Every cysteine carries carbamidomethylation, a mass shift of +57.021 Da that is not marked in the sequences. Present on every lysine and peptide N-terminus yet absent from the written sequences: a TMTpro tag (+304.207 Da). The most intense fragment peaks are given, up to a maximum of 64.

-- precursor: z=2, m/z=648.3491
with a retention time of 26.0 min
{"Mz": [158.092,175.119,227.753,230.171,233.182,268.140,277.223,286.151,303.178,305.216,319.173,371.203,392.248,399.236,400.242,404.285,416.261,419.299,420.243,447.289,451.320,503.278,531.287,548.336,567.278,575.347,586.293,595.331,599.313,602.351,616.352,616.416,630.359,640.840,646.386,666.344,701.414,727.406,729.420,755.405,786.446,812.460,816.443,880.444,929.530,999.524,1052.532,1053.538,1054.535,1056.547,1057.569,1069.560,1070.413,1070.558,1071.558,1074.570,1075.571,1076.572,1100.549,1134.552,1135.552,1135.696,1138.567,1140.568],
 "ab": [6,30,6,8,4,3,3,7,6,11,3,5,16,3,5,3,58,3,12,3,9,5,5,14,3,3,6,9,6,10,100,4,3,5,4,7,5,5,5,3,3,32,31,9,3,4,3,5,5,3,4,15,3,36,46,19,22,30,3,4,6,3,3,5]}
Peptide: DM[+15.9949]VVDIQR, 0.99
Matched intensity: 52%
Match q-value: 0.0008
Protein match: Nuclear migration protein nudC (NUDC, Q9Y266)
Neutral mass: 1294.684 Da
Order not fixed by the main ion series: none
Annotated peaks:
- y1-17, 158.092
- y1, 175.119
- y2-17, 286.151
- y2, 303.178
- intact tag, 305.216
- a1, 392.248
- y3-17, 399.236
- y3, 416.261
- b1, 420.243
- b2-64, 503.278
- y4, 531.287
- b2, 567.278
- b3-64, 602.351
- parent-64(2+), 616.352
- y5, 630.359
- b3, 666.344
- b4-64, 701.414
- y6, 729.420
- y7-64, 812.460
- b5-64, 816.443
- b5, 880.444
- b6-64, 929.530

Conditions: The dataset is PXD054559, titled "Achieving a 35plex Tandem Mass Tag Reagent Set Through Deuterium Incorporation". Sample source (organism): Homo sapiens. Sample conditions: material: cells. Cleavage enzyme: trypsin. The peptide ions were fragmented by HCD.